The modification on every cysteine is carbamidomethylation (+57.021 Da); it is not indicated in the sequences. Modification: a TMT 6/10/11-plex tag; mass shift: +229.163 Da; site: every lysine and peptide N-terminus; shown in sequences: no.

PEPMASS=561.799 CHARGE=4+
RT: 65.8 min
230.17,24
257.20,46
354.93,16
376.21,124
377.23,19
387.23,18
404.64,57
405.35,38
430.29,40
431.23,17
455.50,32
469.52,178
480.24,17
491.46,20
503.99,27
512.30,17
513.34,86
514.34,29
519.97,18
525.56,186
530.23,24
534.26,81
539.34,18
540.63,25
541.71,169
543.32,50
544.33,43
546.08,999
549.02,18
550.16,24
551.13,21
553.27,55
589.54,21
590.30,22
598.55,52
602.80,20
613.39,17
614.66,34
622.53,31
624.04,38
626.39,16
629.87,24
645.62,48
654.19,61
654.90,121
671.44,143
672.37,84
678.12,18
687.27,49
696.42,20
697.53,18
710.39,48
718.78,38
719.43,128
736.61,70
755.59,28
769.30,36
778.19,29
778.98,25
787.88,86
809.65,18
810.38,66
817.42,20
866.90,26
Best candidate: SIIQHEEEFEM[Oxidation]LHK (high, 99%)
Modified residues: oxidation on M11
Formula: C94[13C]8H160N22[15N]2O30S
Calculated mass: 2243.1662 Da
Share of listed intensity explained: 20%
Bonds covered: 7 of 13
Species: Homo sapiens
Neutral mass: 2243.167 Da
Assigned peaks: 469.52 is b(6) 2+ | 671.44 is b(4) | 376.21 is y(1) | 513.34 is y(2) | 534.26 is b(7) 2+ | 543.32 is b(3) | 257.20 is y(2) 2+ | 430.29 is b(2) | 514.34 is y(2) isotope | 377.23 is y(1) isotope

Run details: Organism of origin: Homo sapiens. Sample details: run type: fraction series; strain: Jurkat; material: cells; health: T-cell acute lymphoblastic leukemia cell line; time: 4 hours; tmt channels: vehicle (DMSO) x3, ALV1 1 µM, ALV2 1 µM; fraction: 4. Cleaved with trypsin. Acquisition: CID on Orbitrap Fusion Lumos. The fragment scans are low resolution (about ±0.5 m/z).